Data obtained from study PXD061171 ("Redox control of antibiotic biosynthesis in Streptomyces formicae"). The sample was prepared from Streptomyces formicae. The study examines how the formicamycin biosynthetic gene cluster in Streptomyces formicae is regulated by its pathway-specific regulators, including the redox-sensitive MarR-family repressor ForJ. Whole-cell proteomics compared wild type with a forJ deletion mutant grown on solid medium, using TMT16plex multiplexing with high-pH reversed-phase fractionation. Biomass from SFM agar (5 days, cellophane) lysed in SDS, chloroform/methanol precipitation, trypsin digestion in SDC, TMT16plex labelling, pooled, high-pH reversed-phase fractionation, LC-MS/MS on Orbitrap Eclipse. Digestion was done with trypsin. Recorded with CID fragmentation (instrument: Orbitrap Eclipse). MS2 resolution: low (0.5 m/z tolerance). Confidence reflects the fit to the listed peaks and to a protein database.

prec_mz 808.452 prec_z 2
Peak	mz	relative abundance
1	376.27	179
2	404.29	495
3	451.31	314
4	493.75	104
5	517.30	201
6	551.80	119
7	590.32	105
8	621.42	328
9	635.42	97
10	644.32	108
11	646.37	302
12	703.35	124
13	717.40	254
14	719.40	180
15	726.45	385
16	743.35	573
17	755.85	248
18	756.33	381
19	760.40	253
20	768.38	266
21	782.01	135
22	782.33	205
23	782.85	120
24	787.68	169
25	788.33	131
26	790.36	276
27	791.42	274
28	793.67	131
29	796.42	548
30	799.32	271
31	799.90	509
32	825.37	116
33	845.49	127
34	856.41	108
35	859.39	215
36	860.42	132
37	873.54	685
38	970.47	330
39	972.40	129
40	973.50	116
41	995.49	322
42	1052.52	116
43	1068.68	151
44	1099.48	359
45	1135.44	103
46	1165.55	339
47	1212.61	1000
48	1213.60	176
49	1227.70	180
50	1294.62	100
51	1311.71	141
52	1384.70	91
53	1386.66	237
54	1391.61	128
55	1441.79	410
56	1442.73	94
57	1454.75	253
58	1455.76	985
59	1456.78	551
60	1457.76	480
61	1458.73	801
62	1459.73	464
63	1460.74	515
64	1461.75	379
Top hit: (tmtpro)-VIENIPAGEVDR, confident
Modifications: a TMTpro tag on the N-terminus
Elemental formula: C64[13C]7H119N17[15N]2O23
Share of listed intensity explained: 33%
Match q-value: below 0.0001
Source protein: Bifunctional glutamine synthetase adenylyltransferase/adenylyl-removing enzyme (glnE, A0A291Q631)
Residues: 360-371
Taxon: Streptomyces formicae
Neutral mass: 1614.889 Da
Order not fixed by the main ion series: P6-E9, V10-D11
Marked peaks: a1 = 376.27, b1 = 404.29, b2 = 517.30, b3 or y6 = 646.37, y7 = 743.35, b4 = 760.40, p-18^2 = 799.90, a5 = 845.49, y8 = 856.41, b5 = 873.54, y9 = 970.47, y10 = 1099.48, y11 = 1212.61, y11 M+1 = 1213.60, b9 = 1227.70, b11 = 1441.79, b11 M+1 = 1442.73